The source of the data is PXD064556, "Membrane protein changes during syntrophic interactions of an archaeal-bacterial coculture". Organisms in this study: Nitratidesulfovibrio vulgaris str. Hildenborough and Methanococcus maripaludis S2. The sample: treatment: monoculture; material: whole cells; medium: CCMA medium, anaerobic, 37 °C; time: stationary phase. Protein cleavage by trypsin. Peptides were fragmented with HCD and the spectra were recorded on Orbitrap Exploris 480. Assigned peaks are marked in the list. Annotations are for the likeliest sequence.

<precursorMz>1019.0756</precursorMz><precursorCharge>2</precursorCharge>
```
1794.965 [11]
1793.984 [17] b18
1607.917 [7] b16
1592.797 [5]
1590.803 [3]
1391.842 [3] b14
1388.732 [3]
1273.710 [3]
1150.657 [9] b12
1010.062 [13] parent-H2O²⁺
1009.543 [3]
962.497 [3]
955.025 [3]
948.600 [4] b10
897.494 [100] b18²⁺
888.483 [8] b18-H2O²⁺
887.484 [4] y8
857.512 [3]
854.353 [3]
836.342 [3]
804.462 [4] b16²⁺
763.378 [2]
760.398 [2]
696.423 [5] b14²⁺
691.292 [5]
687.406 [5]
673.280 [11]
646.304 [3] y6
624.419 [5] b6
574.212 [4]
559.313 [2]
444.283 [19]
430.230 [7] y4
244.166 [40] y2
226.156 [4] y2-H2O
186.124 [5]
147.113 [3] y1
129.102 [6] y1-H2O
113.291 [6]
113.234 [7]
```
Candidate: AALVLRGPGLSDKITDADPK
Posterior probability: 90%
PTMs: none; Chemical formula: C89H153N25O29; Calculated monoisotopic mass: 2036.1266 Da; Precursor mass error: +4.9 ppm; Explained intensity: 69%; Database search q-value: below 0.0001; Organism: Methanococcus maripaludis; Observed mass: 2036.137 Da